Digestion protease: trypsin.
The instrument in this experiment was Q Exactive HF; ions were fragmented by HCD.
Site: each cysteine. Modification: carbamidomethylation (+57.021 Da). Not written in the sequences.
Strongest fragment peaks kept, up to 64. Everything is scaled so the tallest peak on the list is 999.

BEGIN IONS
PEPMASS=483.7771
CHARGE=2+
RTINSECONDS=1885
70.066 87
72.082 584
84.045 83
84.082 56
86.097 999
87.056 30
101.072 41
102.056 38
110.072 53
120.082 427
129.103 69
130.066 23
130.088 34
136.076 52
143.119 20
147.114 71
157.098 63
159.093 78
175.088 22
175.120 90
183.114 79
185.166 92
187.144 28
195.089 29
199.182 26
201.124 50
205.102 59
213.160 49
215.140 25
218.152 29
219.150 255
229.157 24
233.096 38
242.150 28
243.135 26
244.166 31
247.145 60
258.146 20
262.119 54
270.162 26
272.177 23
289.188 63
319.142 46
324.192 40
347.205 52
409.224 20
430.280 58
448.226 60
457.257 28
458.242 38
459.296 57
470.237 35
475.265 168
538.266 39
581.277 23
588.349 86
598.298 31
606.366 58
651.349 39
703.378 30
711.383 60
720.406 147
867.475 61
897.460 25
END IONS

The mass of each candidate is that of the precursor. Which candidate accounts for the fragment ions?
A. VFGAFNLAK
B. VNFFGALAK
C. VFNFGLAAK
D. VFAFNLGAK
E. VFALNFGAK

Selected: C, VFNFGLAAK.

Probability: 99%
Annotated peaks:
ion	m/z
V immonium	72.082
K-NH3 immonium	84.082
L/I immonium	86.097
N immonium	87.056
F immonium	120.082
y1-H2O	129.103
y1-NH3	130.088
y1	147.114
y2-NH3	201.124
y2	218.152
a2	219.150
internal-GLA	242.150
b2	247.145
internal-FN	262.119
y3	289.188
internal-NFG	319.142
y5	459.296
prec-NH3++	475.265
y6	606.366
y7-NH3	703.378
y7	720.406
y8	867.475
Likely co-fragmented peptide: EVLVLWLQGHEK (3+, m/z 484.28): y4 470.237, y5 598.298, y6 711.383, y7 897.460